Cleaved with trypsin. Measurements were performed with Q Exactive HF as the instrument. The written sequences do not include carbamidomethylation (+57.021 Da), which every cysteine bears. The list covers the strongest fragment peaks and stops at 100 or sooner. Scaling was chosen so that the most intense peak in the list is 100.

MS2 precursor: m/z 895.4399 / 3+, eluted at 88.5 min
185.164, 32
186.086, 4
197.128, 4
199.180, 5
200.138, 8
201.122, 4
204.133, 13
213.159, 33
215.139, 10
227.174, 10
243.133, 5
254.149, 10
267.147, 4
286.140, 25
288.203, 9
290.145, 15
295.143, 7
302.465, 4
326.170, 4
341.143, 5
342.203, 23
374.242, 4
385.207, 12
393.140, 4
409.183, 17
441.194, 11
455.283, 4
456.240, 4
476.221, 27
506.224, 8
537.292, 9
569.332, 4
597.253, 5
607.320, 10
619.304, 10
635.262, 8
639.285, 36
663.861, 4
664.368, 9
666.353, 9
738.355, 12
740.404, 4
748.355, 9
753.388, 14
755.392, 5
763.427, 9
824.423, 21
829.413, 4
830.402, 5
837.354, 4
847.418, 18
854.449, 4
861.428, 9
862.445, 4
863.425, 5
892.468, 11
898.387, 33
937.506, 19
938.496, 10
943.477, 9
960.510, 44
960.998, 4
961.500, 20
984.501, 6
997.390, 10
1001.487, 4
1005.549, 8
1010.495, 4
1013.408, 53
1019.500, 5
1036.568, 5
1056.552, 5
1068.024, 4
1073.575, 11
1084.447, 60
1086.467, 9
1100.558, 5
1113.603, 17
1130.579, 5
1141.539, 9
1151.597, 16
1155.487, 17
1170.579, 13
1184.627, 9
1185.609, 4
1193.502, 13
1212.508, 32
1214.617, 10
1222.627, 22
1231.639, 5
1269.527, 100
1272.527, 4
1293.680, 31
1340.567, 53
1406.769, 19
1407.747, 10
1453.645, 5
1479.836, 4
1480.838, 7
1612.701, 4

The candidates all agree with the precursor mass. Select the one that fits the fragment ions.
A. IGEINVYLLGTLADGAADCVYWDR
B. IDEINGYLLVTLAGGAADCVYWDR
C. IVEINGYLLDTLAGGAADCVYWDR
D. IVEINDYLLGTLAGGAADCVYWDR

Option: D; peptide: IVEINDYLLGTLAGGAADCVYWDR. Matched b and y ions: 10 for A, 14 for B, 18 for C and 21 for D.

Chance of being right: 0.99
Assignments: 185.164 [a2+], 186.086 [internal AGG], 197.128 [internal TL-H2O], 199.180 [internal LL-CO], 213.159 [b2+], 215.139 [internal TL], 227.174 [internal LL], 243.133 [internal EI], 290.145 [y2+], 342.203 [b3+], 393.140 [internal NDY], 455.283 [b4+], 476.221 [y3+], 506.224 [internal INDY], 569.332 [b5+], 635.262 [y11++], 639.285 [y4+], 666.353 [b6-H2O+], 738.355 [y5+], 829.413 [b7-H2O+], 830.402 [b7-NH3+], 847.418 [b7+], 898.387 [y6+], 943.477 [b8-NH3+], 960.510 [b8+], 1013.408 [y7+], 1056.552 [b9-NH3+], 1073.575 [b9+], 1084.447 [y8+], 1155.487 [y9+], 1212.508 [y10+], 1214.617 [b11-NH3+], 1231.639 [b11+], 1269.527 [y11+], 1340.567 [y12+], 1453.645 [y13+]